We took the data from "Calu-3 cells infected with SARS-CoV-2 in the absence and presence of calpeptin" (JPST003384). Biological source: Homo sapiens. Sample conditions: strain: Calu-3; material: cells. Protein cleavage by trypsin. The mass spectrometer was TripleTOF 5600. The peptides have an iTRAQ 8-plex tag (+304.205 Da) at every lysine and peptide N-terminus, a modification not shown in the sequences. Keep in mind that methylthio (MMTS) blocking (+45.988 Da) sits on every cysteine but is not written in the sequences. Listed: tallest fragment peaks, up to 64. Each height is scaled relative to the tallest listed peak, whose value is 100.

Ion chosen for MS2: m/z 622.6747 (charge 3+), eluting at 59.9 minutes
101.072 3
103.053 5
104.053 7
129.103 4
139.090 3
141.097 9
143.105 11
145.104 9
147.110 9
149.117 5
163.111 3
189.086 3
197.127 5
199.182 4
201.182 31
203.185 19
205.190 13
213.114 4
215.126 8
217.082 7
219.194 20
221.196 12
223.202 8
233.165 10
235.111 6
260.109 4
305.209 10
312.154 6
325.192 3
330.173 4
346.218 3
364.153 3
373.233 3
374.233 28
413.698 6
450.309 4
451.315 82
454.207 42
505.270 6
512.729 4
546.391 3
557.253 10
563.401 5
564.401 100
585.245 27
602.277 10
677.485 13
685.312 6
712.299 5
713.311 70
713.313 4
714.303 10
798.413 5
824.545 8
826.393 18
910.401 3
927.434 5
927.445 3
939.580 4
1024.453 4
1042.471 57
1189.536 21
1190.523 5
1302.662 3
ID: CMQLTDFILK [0.99]
Modifications: only the fixed ones
Cleavages seen: 9 of 9
Protein match: Large ribosomal subunit protein eL14 (RPL14, P50914)
Location: 54-63
Taxon: Homo sapiens
Order taken from the database: none
Matched peaks: 101.07 (imm Q); 104.05 (imm M); 189.09 (internal-TD-CO); 217.08 (internal-TD); 364.15 (internal-TDF); 451.32 (y(1)); 454.21 (b(1)); 546.39 (y(2)-H2O); 557.25 (a(2)); 564.40 (y(2)); 585.25 (b(2)); 677.49 (y(3)); 685.31 (a(3)); 713.31 (b(3)); 824.55 (y(4)); 826.39 (b(4)); 910.40 (b(5)-NH3); 927.45 (b(5)); 939.58 (y(5)); 1024.45 (b(6)-H2O); 1042.47 (b(6)); 1189.54 (b(7))